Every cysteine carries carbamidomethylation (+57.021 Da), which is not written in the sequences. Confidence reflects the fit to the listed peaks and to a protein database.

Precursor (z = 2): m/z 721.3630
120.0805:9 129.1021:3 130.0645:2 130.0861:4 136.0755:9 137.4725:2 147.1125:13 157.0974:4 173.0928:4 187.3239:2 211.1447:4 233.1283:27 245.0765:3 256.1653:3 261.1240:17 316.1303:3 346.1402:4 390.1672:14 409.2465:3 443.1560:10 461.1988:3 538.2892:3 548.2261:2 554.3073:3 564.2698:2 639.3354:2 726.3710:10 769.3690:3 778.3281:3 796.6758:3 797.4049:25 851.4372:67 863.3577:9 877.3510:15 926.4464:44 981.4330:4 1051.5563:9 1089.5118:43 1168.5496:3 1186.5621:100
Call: VGVPYEASTEYVK
How sure: confident, 99%
Close rivals: n/a
Modifications: none; Theoretical neutral mass: 1440.7137 Da; Explained intensity: 66%; Bonds covered: 10 of 12; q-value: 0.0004; Order not fixed by the main ion series: V1-G2, Y11-V12
Assigned peaks: y1 (147.1125) | y3 (409.2465) | y4 (538.2892) | y5 (639.3354) | y6 (726.3710) | y7 (797.4049) | y8 (926.4464) | y9 (1089.5118) | y10 (1186.5621) | b2 (157.0974) | b3 (256.1653) | y1-17 (130.0861) | y10-18 (1168.5496) | a2 (129.1021) | PY-28 internal (233.1283) | PY internal (261.1240) | PYE internal (390.1672) | Y immonium (136.0755)

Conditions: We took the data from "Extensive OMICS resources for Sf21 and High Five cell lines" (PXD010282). The study covers Spodoptera frugiperda and Trichoplusia ni. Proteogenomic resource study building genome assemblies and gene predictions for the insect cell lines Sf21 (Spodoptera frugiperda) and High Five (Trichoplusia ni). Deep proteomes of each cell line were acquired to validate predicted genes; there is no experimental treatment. Sample conditions: strain: High Five; material: cells; extract: tryptic peptides, high pH reversed-phase prefractionated; method: MaxQuant Andromeda peak list, HCD FTMS. Proteins were subjected to digestion with trypsin. Processing: isotope clusters collapsed and converted to charge 1; other peaks left as measured.